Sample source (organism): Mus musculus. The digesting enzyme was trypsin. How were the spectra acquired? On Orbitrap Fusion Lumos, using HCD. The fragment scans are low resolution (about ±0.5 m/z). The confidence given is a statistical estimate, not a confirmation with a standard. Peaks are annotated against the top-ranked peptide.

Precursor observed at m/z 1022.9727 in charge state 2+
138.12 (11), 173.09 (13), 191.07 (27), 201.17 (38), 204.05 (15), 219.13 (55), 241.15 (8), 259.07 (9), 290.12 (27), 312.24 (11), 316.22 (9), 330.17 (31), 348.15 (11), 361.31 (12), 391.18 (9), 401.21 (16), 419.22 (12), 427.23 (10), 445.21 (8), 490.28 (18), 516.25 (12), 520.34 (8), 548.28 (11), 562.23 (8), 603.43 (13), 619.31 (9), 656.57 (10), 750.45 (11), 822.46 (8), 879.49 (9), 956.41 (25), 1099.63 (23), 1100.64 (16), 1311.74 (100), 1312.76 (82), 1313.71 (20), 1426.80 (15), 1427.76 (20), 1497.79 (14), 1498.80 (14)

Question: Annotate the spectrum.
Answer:
m/z 361.31: y3
m/z 490.28: y4
m/z 603.43: y5
m/z 750.45: y6
m/z 879.49: y7
m/z 1099.63: y9
m/z 1311.74: y11
m/z 656.57: y11^2
m/z 1426.80: y12
m/z 1497.79: y13
m/z 219.13: b2
m/z 290.12: b3
m/z 419.22: b4
m/z 548.28: b5
m/z 619.31: b6
m/z 201.17: b2-18
m/z 401.21: b4-18
m/z 191.07: a2
m/z 391.18: a4
m/z 520.34: a5
m/z 1100.64: y9 isotope
m/z 1312.76: y11 isotope
m/z 1498.80: y13 isotope

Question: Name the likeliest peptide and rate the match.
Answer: AFAEEADPDGYEFLETLK [high]

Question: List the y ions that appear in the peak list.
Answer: y3, y4, y5, y6, y7, y9, y11, y12 and y13.

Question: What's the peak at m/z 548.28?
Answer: The signal at m/z 548.28 corresponds to b5, namely the first 5 residues (AFAEE), charge 1+.